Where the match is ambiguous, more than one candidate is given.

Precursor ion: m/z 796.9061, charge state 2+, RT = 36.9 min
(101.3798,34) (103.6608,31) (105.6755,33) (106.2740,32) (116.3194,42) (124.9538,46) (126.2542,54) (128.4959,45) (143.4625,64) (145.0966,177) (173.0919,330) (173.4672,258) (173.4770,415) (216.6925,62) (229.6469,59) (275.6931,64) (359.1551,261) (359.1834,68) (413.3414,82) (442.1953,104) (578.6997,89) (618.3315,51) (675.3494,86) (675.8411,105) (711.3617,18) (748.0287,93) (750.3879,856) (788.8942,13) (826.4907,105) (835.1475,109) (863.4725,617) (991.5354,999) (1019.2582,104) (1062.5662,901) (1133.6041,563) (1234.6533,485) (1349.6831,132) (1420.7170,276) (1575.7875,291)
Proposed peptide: TAADTAAQISKRKCE
Est. probability: 99%
Chemical formula: C64H113N21O24S
Calculated monoisotopic mass: 1591.7988 Da
Error: -0.7 ppm
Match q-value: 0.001
From protein: HLA class I histocompatibility antigen, alpha chain G (HLA-G, P17693)
Residues: 158-172
Identified fragments:
145.0966,a2
173.0919,b2
359.1551,b4
442.1953,b5-H2O
675.3494,y12^2+
750.3879,y6
863.4725,y7
991.5354,y8
1062.5662,y9
1133.6041,y10
1234.6533,y11
1349.6831,y12
1420.7170,y13

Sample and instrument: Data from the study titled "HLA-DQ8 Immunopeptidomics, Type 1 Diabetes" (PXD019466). The sample was prepared from Homo sapiens. Peptides presented by HLA-DQ8 were immunopurified from one EBV-transformed B lymphoblastoid cell line to identify linear, spliced and modified peptides. The design is a single sample split into HPLC fractions, with no comparison between conditions. Digestion: none; peptides measured without protease treatment. Acquisition was done on Orbitrap Fusion.